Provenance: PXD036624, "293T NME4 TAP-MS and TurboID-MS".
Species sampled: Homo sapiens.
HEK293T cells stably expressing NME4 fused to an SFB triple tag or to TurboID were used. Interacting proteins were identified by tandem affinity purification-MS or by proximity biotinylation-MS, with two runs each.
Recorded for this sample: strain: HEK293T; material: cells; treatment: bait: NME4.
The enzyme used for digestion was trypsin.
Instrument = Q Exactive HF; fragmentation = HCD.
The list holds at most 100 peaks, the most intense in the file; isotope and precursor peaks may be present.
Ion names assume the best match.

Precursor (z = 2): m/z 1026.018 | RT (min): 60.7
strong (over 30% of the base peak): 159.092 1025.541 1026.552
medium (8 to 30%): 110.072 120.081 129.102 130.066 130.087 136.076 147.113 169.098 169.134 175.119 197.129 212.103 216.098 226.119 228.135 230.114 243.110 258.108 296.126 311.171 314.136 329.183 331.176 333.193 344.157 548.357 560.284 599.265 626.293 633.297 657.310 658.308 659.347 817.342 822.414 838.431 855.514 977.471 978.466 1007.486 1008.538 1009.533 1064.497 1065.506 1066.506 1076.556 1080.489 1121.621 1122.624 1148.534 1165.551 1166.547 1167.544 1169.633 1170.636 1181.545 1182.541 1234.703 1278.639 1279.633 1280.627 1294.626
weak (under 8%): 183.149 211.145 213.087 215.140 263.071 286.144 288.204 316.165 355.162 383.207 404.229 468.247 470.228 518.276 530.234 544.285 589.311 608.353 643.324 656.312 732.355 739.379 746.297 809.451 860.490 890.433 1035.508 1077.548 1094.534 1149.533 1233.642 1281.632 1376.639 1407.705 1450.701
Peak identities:
- 147.113: y_1 +K
- 838.431: y_7
- 1008.538: y_9 +GI
- 1121.621: y_10 +L
- 1234.703: y_11 +I
- 213.087: b_2 +[+26.0157]-EG
- 314.136: b_3 +T
- 599.265: b_6 +IGD
- 746.297: b_7 +M[+15.9949]
- 817.342: b_8 +A
- 129.102: y_1-H2O
- 130.087: y_1-NH3
- 296.126: b_3-H2O
- 286.144: a_3
- 120.081: imm. F
- 1009.533: y_9 isotope
- 1122.624: y_10 isotope
Possible peptides:
  [+26.0157]-EGTIGDM[+15.9949]AILGITESFQVK (probable)
Modified residues: an acetaldehyde adduct on the N-terminus and oxidation on M7; Share of listed intensity explained: 18%; Cleavages seen: 9 of 18; Source protein: T-complex protein 1 subunit beta (CCT2, P78371); Taxon: Homo sapiens; Residues the ladder does not order: E1-G2, I4-D6, G11-I12, T13-V18